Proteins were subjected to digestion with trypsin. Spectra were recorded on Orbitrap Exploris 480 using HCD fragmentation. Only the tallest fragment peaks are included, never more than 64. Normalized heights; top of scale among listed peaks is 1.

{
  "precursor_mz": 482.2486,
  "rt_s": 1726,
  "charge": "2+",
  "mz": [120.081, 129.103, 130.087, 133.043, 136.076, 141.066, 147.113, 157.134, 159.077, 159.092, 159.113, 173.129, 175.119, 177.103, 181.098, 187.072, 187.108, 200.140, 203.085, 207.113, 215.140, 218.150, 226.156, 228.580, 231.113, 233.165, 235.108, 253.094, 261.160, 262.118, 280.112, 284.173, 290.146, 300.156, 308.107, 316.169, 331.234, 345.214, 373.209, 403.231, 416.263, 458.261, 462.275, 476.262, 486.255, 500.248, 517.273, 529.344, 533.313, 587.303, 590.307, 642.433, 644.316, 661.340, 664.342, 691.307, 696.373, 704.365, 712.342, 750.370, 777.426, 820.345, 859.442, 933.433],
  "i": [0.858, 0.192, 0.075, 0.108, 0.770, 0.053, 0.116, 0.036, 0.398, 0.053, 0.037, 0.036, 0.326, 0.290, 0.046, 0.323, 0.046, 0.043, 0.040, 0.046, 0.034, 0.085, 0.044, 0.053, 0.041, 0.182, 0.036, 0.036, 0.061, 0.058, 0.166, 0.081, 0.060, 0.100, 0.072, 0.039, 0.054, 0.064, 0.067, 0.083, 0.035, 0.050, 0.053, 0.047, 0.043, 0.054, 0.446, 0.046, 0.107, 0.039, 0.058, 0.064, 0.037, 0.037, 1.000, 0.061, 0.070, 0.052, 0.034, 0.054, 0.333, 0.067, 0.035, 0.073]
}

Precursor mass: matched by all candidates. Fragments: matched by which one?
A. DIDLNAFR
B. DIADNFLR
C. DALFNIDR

C - DALFNIDR.

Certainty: very strong, 99%
Annotated peaks: 175.119 y1 +R, 290.146 y2 +D, 403.231 y3 +I, 517.273 y4 +N, 664.342 y5 +F, 777.426 y6 +L, 187.072 b2 +DA, 300.156 b3 +L, 500.248 y4-NH3, 159.077 a2, 233.165 internal LF-CO, 261.160 internal LF, 262.118 internal FN, 120.081 imm F
Likely interfering peptide: KSEIEYYAMLAK/3 at m/z 482.58, with 147.113 y1, 218.150 y2, 331.234 y3, 458.261 b4, 462.275 y4, 533.313 y5, 587.303 b5, 696.373 y6, 750.370 b6, 859.442 y7